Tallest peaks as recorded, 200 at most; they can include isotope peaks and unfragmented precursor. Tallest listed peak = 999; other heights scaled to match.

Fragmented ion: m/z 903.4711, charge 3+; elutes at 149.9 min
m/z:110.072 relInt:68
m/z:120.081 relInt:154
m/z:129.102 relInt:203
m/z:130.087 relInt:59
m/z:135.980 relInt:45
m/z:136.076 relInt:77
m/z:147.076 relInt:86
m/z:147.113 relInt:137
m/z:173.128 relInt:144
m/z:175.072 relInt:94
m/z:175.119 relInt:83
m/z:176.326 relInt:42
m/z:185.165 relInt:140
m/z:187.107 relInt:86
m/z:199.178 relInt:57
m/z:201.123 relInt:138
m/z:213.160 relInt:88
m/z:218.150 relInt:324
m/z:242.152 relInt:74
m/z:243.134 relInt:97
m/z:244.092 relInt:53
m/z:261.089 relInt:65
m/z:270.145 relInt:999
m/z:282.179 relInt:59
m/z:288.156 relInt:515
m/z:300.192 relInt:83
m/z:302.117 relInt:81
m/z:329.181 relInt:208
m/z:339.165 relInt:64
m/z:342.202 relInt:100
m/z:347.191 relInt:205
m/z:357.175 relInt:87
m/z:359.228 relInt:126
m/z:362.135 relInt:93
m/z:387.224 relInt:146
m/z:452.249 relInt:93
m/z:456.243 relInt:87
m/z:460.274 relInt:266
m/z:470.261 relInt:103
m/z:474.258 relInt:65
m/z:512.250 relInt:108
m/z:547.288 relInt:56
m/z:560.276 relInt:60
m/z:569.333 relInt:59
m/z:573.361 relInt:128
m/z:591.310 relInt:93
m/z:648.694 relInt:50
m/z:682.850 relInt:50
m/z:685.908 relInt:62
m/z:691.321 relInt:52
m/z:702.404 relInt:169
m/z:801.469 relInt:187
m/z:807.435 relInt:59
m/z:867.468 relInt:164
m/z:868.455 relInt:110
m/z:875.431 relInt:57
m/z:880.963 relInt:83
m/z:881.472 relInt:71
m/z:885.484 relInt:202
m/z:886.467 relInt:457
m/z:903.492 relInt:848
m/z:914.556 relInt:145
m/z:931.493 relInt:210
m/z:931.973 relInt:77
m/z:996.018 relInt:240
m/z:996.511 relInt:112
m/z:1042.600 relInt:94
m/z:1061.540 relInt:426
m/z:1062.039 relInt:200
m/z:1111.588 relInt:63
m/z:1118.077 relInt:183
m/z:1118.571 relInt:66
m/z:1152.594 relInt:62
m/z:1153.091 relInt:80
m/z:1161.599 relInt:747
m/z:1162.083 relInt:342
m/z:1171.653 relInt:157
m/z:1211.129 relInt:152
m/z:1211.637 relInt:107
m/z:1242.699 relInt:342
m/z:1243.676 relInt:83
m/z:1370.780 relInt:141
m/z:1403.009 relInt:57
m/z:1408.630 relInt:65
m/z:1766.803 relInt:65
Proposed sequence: SSLVSLMETFNEKAEQLVEILEAK (confident, 99%)
Elemental formula: C119H198N28O41S | Mass error: -2.8 ppm | Share of listed intensity explained: 69% | Backbone bonds with an ion: 21 of 23 | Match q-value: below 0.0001 | Species: Mus musculus
Explained peaks: 120.08: immonium F, 129.10: y_1-H2O+, 130.09: y_1-NH3+, 147.08: a_2+, 147.11: y_1+, 175.07: b_2+, 185.17: internal LV-CO, 187.11: internal VS, 201.12: y_2-NH3+, 213.16: internal LV, 218.15: y_2+, 242.15: internal QL, 243.13: internal EI, 244.09: internal NE, 261.09: internal ME, 270.15: b_3-H2O+, 282.18: internal SLV-H2O, 288.16: b_3+, 300.19: internal SLV, 329.18: y_3-H2O+, 342.20: internal LVE, 347.19: y_3+, 359.23: a_4+, 362.14: internal MET, 387.22: b_4+, 456.24: b_5-H2O+, 460.27: y_4+, 470.26: internal EQLV, 474.26: b_5+, 569.33: b_6-H2O+, 573.36: y_5+, 685.91: y_12++, 702.40: y_6+, 801.47: y_7+, 807.44: y_14++, 880.96: y_15++, 881.47: y_15++ M+1, 914.56: y_8+, 931.49: y_16++, 996.02: y_17++, 1042.60: y_9+, 1061.54: y_18++, 1062.04: y_18++ M+1, 1118.08: y_19++, 1118.57: y_19++ M+1, 1152.59: y_20-H2O++, 1153.09: y_20-H2O++ M+1, 1161.60: y_20++, 1171.65: y_10+, 1211.13: y_21++, 1211.64: y_21++ M+1, 1242.70: y_11+, 1370.78: y_12+

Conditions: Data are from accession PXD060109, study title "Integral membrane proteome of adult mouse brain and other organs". This one is from Mus musculus. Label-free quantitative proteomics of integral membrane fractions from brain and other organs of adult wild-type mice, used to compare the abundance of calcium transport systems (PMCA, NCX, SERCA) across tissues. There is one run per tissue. Recorded for this sample: genotype: wild type; material: forebrain; extract: integral membrane fraction (carbonate-extracted); time: adult. Peptides were generated by digestion with trypsin.